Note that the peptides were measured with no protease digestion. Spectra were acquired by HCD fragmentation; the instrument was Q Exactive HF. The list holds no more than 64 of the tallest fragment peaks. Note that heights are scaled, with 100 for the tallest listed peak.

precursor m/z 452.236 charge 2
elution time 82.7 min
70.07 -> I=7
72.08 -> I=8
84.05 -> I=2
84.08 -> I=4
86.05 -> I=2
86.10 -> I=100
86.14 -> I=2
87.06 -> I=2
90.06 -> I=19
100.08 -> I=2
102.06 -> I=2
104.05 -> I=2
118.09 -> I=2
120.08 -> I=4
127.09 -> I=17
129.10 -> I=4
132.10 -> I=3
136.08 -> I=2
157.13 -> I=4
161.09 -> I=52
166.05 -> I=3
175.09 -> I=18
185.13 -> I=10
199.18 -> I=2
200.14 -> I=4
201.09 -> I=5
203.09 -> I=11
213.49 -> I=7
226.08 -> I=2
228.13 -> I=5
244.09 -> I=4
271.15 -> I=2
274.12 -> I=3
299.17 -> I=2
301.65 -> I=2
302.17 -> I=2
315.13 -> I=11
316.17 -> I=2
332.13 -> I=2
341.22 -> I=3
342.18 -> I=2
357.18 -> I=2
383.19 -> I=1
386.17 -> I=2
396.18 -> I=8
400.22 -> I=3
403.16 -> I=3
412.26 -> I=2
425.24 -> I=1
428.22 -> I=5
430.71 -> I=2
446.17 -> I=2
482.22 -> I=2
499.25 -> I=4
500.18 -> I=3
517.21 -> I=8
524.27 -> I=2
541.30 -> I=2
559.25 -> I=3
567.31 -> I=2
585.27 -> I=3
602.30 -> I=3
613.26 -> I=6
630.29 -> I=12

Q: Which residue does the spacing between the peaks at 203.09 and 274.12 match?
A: The match is alanine (A): gap 71.03, residue mass 71.04.

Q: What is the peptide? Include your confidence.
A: AMAENILAA, high, 99%

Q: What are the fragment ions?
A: 84.05 is immonium E-H2O, 86.10 is immonium L/I, 87.06 is immonium N, 90.06 is y1, 102.06 is immonium E, 104.05 is immonium M, 157.13 is LA-CO internal, 161.09 is y2, 175.09 is a2, 185.13 is LA internal, 200.14 is NI-CO internal, 201.09 is AE internal, 203.09 is b2, 226.08 is EN-H2O internal, 228.13 is NI internal, 244.09 is EN internal, 274.12 is b3, 315.13 is AEN internal, 332.13 is MAE internal, 341.22 is NIL internal, 357.18 is ENI internal, 403.16 is b4, 412.26 is NILA internal, 428.22 is AENI internal, 446.17 is MAEN internal, 500.18 is b5-NH3, 517.21 is b5, 602.30 is a6, 613.26 is b6-NH3, 630.29 is b6

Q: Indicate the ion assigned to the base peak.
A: m/z 86.10 = immonium L/I; the immonium ion of leucine or isoleucine.

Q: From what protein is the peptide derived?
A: Nucleolar protein 4-like (NOL4L, Q96MY1), residues 266 to 274.